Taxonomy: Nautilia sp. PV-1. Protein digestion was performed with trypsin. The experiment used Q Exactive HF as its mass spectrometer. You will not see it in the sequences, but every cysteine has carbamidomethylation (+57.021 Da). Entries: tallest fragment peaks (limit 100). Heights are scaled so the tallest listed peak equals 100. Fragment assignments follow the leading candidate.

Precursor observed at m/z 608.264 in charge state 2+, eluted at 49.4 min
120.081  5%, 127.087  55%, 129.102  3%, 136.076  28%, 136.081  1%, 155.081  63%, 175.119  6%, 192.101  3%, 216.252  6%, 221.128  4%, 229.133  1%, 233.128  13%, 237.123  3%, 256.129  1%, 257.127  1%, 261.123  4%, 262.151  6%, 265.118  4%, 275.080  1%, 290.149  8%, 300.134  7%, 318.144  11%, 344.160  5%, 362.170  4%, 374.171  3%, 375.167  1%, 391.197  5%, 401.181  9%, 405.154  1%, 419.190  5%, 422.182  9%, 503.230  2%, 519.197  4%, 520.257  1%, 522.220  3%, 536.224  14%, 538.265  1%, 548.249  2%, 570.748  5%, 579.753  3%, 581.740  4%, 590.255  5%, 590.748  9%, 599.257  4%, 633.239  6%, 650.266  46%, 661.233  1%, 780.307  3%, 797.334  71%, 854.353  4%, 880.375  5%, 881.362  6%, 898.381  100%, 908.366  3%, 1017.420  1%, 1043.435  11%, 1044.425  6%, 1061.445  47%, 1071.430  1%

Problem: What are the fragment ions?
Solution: {"y1 +R": 175.119, "y2 +S": 262.151, "y3 +C": 422.182, "y4 +N": 536.224, "y5 +N": 650.266, "y6 +F": 797.334, "y7 +T": 898.381, "y8 +Y": 1061.445, "y9++ +P": 579.753, "b2 +GP": 155.081, "b3 +Y": 318.144, "b4 +T": 419.190, "y3-NH3": 405.154, "y4-NH3": 519.197, "y5-NH3": 633.239, "y6-NH3": 780.307, "y7-H2O": 880.375, "y7-NH3": 881.362, "y8-H2O": 1043.435, "y8-NH3": 1044.425, "y8-H2O++": 522.220, "y9-H2O++": 570.748, "b3-H2O": 300.134, "b4-H2O": 401.181, "b5-H2O": 548.249, "a2": 127.087, "a3": 290.149, "a4": 391.197, "prec-H2O++": 599.257, "internal PY-CO": 233.128, "internal YT-CO": 237.123, "internal PY": 261.123, "internal YT": 265.118, "internal NC": 275.080, "internal PYT-H2O": 344.160, "internal PYT": 362.170, "F immonium": 120.081, "Y immonium": 136.076}

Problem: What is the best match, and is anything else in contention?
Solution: GPYTFNNCSR (prob. 99%)

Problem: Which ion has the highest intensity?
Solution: m/z 898.381: y7, the last 7 residues (TFNNCSR), charge 1+.

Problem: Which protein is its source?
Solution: Quinone-reactive Ni/Fe-hydrogenase small chain (NAMH_0574, B9L8N2, Nautilia profundicola), residues 289 to 298.